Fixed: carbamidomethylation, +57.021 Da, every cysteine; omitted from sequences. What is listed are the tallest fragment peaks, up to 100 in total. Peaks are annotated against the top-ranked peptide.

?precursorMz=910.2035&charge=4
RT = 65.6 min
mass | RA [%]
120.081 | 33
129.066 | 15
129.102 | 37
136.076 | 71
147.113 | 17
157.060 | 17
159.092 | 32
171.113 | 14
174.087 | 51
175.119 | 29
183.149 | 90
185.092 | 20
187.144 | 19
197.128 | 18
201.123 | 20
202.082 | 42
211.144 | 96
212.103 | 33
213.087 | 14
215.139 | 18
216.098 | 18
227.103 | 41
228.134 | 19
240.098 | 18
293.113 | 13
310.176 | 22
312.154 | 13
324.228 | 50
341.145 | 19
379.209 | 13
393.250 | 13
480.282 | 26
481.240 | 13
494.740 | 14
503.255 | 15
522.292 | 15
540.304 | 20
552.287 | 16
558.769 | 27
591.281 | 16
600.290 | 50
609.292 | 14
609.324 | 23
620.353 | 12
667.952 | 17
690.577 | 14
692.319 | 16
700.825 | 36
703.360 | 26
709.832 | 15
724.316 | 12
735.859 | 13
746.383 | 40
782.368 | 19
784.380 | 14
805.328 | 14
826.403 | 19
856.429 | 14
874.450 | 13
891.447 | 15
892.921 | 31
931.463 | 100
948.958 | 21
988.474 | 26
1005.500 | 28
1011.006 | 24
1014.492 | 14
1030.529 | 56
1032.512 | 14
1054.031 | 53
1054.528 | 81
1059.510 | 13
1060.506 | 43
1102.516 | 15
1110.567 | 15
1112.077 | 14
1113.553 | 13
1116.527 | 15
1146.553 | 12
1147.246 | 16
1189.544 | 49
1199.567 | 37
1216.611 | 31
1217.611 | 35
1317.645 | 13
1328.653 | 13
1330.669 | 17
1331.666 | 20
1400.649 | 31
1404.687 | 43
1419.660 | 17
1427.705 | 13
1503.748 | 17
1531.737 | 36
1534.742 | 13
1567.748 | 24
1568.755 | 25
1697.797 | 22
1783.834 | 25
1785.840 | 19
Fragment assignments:
ion	m/z
y1-H2O	129.10
immonium Y	136.08
y1	147.11
immonium W	159.09
int(GL)	171.11
a2	174.09
int(LP-CO)	183.15
int(SP)	185.09
int(TL-CO)	187.14
int(TL-H2O)	197.13
int(LS)	201.12
b2	202.08
int(LP)	211.14
int(TL)	215.14
int(PE)	227.10
int(YE)	293.11
y2	310.18
int(LPL)	324.23
y4	480.28
int(PLLSE)	540.30
y10-NH3^2+	600.29
y5	609.32
b12-H2O^2+	700.83
b12^2+	709.83
y6	746.38
y13^2+	784.38
b7	826.40
y7-H2O	856.43
y7	874.45
y8	931.46
y16^2+	948.96
y17^2+	1005.50
y9	1030.53
a9	1032.51
y18^2+	1054.03
y18^2+ M+1	1054.53
b9	1060.51
y19^2+	1110.57
b10	1189.54
y10	1216.61
y10 M+1	1217.61
y11	1317.65
b12-H2O	1400.65
y12	1404.69
a13	1503.75
b13	1531.74
y13	1567.75
y13 M+1	1568.76
y15	1783.83
Ranked matches:
#1 NSPELREAYEQTLPLLSEYSTWVGQHEGLYK [almost certain, 99%]
Modified residues: none
Molecular formula: C164H245N41O53
Calculated mass: 3636.7736 Da
Precursor mass error: +3.1 ppm
Taxon: Escherichia coli
Neutral mass: 3636.785 Da

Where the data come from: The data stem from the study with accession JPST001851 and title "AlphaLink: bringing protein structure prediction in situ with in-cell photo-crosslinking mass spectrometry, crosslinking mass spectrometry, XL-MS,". The sample was sourced from Escherichia coli. Escherichia coli K12 cells were grown with the photo-reactive amino acid photo-leucine and UV crosslinked in vivo; the membrane fraction was digested and crosslinked peptides enriched by strong cation exchange and size-exclusion chromatography. The crosslinks serve as distance restraints for AlphaLink, a modified AlphaFold2 that integrates experimental contacts into structure prediction. The sample: run type: fraction series; strain: K12; material: cells; treatment: photo-leucine labelling and in-cell UV crosslinking; dose: 0.75 mM photo-leucine; time: 22 h growth; medium: M9 minimal medium with 0.2% glucose; extract: membrane fraction, crosslinked peptides enriched by SCX and SEC; fraction: SCX18_SEC6. Digestion of the proteins employed trypsin. Note that the instrument was Orbitrap Fusion Lumos.